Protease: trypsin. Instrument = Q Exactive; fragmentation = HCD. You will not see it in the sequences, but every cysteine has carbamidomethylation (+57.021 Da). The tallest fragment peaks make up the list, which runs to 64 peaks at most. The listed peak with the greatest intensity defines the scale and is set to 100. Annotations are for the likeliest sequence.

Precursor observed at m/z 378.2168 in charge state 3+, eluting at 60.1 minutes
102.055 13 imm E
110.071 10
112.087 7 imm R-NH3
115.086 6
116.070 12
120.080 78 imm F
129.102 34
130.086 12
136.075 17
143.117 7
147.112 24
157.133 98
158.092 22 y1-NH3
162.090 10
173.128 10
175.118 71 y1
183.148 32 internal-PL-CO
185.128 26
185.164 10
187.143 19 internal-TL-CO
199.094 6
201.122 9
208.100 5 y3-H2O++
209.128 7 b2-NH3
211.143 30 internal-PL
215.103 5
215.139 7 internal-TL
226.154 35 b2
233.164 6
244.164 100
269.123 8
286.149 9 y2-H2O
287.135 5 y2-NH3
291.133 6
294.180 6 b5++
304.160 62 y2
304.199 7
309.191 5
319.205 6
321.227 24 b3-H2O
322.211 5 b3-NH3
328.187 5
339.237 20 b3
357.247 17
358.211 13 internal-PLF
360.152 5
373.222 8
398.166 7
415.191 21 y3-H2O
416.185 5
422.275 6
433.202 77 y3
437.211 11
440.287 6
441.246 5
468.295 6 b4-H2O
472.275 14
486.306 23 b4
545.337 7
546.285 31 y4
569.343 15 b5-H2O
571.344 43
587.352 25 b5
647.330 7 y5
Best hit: KPLFTLEER, probability 99%
Chemical formula: C52H85N13O15
Matched intensity: 54%
Backbone bonds with an ion: 7 of 8
Neutral mass: 1131.629 Da